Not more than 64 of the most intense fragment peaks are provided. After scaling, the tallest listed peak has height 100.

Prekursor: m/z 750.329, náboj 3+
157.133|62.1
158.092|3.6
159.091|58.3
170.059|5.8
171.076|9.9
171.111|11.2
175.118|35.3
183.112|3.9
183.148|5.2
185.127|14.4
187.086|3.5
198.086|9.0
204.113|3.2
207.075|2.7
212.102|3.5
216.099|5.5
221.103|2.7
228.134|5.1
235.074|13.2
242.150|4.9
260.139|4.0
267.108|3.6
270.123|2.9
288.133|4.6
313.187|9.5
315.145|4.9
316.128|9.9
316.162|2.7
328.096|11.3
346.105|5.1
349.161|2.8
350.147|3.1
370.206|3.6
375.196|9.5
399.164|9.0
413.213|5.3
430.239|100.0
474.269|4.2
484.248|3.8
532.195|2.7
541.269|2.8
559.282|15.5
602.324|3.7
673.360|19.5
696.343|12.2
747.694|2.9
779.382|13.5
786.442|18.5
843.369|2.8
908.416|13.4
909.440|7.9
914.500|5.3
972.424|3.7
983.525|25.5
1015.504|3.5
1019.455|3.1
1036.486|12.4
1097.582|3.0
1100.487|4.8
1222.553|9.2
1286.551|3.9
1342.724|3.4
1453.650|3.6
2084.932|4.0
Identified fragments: 175.118 = y1 +R | 430.239 = y4 +PGT | 559.282 = y5 +E | 696.343 = y6 +H | 843.369 = y7 +M[Oxidation] | 972.424 = y8 +E | 1100.487 = y9 +Q | 1286.551 = y10 +W | 185.127 = b2 +AL | 313.187 = b3 +Q | 158.092 = y1-NH3 | 316.162 = y3-NH3 | 413.213 = y4-NH3 | 541.269 = y5-H2O | 779.382 = y7-CH4SO | 908.416 = y8-CH4SO | 1222.553 = y10-CH4SO | 157.133 = a2 | 198.086 = int. QS-H2O | 216.099 = int. QS | 235.074 = int. SM[Oxidation] | 242.150 = int. LQ | 260.139 = int. TW-CO | 267.108 = int. HE | 270.123 = int. TW-H2O | 288.133 = int. TW | 315.145 = int. WQ | 316.128 = int. WE | 159.091 = Imm-W
Likeliest peptide: ALQSM[Oxidation]WETWQEM[Oxidation]HEPGTR (99%)
Modified residues: oxidation on M5 and oxidation on M12 | Elemental formula: C96H141N27O32S2 | Monoisotopic mass: 2247.9677 Da | Matched intensity: 66% | Backbone bonds with an ion: 10 of 17 | Observed mass: 2247.965 Da

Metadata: Protein digestion was performed with trypsin. Ions fragmented via HCD.